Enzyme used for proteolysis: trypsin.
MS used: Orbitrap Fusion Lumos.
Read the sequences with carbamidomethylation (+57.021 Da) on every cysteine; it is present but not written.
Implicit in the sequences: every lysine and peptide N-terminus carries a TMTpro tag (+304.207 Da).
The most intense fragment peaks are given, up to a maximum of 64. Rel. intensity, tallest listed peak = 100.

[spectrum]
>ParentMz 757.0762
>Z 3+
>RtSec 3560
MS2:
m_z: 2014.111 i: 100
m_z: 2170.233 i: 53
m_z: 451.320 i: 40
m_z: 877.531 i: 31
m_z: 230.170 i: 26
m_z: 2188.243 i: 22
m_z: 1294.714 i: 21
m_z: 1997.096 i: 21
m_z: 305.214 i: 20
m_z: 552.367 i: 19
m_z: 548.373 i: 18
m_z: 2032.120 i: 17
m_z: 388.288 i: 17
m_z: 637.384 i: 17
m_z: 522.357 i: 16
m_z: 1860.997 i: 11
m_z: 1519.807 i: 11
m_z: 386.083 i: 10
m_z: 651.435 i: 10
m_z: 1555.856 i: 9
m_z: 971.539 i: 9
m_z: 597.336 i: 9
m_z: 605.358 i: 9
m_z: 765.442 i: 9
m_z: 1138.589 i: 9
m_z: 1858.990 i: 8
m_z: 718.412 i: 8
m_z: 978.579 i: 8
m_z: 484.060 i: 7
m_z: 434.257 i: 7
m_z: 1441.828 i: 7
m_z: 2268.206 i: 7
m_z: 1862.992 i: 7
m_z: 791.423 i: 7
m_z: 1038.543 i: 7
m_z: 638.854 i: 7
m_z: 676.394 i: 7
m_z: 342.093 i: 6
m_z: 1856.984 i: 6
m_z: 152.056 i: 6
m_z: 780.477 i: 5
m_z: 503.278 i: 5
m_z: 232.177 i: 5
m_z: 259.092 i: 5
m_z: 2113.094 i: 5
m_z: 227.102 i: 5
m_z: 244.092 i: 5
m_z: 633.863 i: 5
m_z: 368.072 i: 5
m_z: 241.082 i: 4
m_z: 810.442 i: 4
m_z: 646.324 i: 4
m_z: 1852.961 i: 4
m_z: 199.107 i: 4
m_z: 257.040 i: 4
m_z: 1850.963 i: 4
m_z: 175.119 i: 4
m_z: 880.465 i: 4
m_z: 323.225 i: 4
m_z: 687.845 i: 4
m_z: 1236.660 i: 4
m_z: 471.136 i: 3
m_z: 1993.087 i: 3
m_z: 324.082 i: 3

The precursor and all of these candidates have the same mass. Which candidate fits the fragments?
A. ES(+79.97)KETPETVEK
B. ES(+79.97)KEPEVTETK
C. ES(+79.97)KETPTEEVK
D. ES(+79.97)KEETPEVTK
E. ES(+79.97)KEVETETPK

The peptide is ES(+79.97)KEETPEVTK (D). b and y ions matched in the spectrum: 4 for A, 4 for B, 3 for C, 9 for D and 4 for E.

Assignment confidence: 0.99
Ion assignments:
* 305.214 = cleaved tag
* 434.257 = b1
* 451.320 = y1
* 503.278 = b2-H3PO4
* 552.367 = y2
* 597.336 = b5-H3PO4^2
* 646.324 = b5^2
* 651.435 = y3
* 687.845 = b6-H2O^2
* 780.477 = y4
* 810.442 = b9-H3PO4^2
* 877.531 = y5
* 978.579 = y6
* 1236.660 = y8
* 1294.714 = b6-H3PO4